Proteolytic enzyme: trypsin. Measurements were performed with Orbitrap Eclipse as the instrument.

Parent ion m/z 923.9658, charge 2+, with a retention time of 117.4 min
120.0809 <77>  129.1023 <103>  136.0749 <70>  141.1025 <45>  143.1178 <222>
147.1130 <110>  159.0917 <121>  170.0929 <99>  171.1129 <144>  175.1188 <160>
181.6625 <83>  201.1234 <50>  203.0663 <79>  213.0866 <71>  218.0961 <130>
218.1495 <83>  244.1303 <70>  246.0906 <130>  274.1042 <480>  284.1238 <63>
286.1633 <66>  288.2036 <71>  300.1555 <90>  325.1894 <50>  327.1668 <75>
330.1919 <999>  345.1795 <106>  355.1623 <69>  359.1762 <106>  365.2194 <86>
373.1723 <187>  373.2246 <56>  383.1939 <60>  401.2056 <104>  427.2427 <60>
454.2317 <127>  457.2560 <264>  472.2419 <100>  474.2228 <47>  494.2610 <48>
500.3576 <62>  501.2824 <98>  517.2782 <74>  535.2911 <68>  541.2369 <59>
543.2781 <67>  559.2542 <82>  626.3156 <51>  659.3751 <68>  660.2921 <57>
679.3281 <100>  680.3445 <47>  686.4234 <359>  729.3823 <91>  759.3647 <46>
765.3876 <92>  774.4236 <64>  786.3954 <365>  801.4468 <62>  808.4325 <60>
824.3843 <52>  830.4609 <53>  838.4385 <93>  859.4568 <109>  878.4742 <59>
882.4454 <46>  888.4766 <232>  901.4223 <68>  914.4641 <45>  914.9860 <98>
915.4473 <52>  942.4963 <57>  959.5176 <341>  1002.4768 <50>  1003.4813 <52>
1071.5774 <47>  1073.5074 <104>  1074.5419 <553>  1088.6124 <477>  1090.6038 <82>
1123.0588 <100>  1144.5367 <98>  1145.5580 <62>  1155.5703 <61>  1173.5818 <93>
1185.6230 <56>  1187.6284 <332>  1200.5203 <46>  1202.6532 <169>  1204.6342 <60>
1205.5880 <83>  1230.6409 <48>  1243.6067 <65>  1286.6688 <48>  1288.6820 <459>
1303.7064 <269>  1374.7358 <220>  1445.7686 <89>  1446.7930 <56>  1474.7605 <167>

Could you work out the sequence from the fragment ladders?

The precursor at m/z 923.9658 with charge 2+ has a neutral mass of 1845.917 Da.

Take water plus a proton (19.018) as the start and read the y series from the C-terminus:
y1 175.1188: +156.1010 = R
y2 288.2036: +113.0848 = L/I
y4 500.3576: +212.1540 = possibly L/I + V (order not shown)
y ion 686.4234: +186.0658 = possibly W, or A + D, or E + G (order not shown)
y ion 801.4468: +115.0234 = D
y ion 888.4766: +87.0298 = S
y ion 959.5176: +71.0410 = A
y ion 1074.5419: +115.0243 = D
y ion 1187.6284: +113.0865 = L/I
y ion 1288.6820: +101.0536 = T
y ion 1474.7605: +186.0785 = W
What is left from the last y ion to MH+: 372.16 = a gap consistent with W + W

In the b series, reading runs from the N-terminus and begins at a proton (1.007):
b2 203.0663: +202.0590 = possibly A + M, or D + S (order not shown)
b3 274.1042: +71.0379 = A
b4 373.1723: +99.0681 = V
b5 559.2542: +186.0819 = W
b6 660.2921: +101.0379 = T

Partial sequence: [gap 202.0590]AVWTLDASD[gap 186.0658][gap 212.1540]LR. Read L as L or I.

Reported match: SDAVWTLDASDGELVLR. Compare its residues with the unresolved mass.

202.0590 Da is SD, whose residues add up to 202.059.
186.0658 Da is GE, whose residues add up to 186.064.
212.1540 Da is LV, whose residues add up to 212.152.
The peptide's calculated mass is 1845.911 Da.

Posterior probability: 99%
Interpreted peaks: 1074.5419 is y10; 274.1042 is b3; 1288.6820 is y12; 686.4234 is y6; 959.5176 is y9; 1187.6284 is y11; 888.4766 is y8; 373.1723 is b4; 1474.7605 is y13; 175.1188 is y1; 159.0917 is immonium W; 345.1795 is a4; 559.2542 is b5; 203.0663 is b2; 288.2036 is y2; 355.1623 is b4-H2O; 500.3576 is y4; 801.4468 is y7; 541.2369 is b5-H2O; 660.2921 is b6; 942.4963 is y9-NH3; 915.4473 is precursor-NH3++; 1200.5203 is b12-H2O
Likely interfering peptide: AVETAATNPLIRDEFAK (2+, m/z 923.49): 147.1130 is y1; 171.1129 is b2; 218.1495 is y2; 300.1555 is b3; 365.2194 is y3; 401.2056 is b4; 472.2419 is b5; 494.2610 is y4; 543.2781 is b6; 765.3876 is y6; 878.4742 is y7; 1088.6124 is y9; 1202.6532 is y10; 1303.7064 is y11; 1374.7358 is y12; 1445.7686 is y13